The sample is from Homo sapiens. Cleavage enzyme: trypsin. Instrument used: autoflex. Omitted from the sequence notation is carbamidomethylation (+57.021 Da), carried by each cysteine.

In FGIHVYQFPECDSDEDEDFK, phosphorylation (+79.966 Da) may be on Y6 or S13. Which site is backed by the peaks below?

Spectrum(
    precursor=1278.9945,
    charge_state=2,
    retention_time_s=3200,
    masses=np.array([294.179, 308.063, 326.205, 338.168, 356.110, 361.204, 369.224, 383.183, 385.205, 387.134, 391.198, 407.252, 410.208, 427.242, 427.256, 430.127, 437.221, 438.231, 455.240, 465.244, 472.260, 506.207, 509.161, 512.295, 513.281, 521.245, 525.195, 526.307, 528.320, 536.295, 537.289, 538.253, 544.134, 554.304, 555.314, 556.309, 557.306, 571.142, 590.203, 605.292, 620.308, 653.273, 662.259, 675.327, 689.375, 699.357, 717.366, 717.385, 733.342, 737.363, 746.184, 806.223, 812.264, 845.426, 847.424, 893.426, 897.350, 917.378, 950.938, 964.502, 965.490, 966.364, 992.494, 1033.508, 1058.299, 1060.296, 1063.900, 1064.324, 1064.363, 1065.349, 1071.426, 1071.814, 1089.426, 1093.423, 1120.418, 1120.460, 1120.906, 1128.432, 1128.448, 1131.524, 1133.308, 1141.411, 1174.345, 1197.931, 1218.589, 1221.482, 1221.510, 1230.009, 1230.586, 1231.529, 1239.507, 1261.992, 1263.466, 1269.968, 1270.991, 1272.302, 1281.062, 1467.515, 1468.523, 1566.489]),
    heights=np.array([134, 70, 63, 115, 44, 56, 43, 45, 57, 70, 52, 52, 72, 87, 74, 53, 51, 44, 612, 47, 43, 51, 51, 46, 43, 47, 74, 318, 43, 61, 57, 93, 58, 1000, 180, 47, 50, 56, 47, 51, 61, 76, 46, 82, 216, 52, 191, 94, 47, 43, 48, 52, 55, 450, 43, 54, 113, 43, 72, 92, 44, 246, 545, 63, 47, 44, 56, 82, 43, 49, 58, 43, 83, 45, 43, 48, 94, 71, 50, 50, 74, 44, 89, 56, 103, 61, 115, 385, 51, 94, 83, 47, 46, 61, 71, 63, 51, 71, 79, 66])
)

The modified site is S13, giving FGIHVYQFPECDS[Phospho]DEDEDFK. The fragment evidence, b6+ at 717.366, b7+ at 845.426 and b8+ at 992.494, agrees with S13 but not with Y6.

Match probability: 0.99
Annotated peaks: y2+ +FK 294.179 | y4+ +ED 538.253 | y5+ +D 653.273 | y7+ +DE 897.350 | y8+ +S[Phospho] 1064.363 | y17++ 1120.418 | b4+ 455.240 | b5+ +V 554.304 | b6+ +Y 717.366 | b7+ +Q 845.426 | b8+ +F 992.494 | b10+ +PE 1218.589 | y3-H2O+ 391.198 | y8-H3PO4+ 966.364 | y12-H3PO4+ 1467.515 | y17-H3PO4++ 1071.426 | b5-H2O+ 536.295 | b6-H2O+ 699.357 | a4+ 427.242 | a5+ 526.307 | a6+ 689.375 | a8+ 964.502 | precursor-H3PO4++ 1230.009 | precursor-H2O++ 1269.968 | internal-PEC 387.134 | internal-IHVY 513.281 | y12-H3PO4+ iso1 1468.523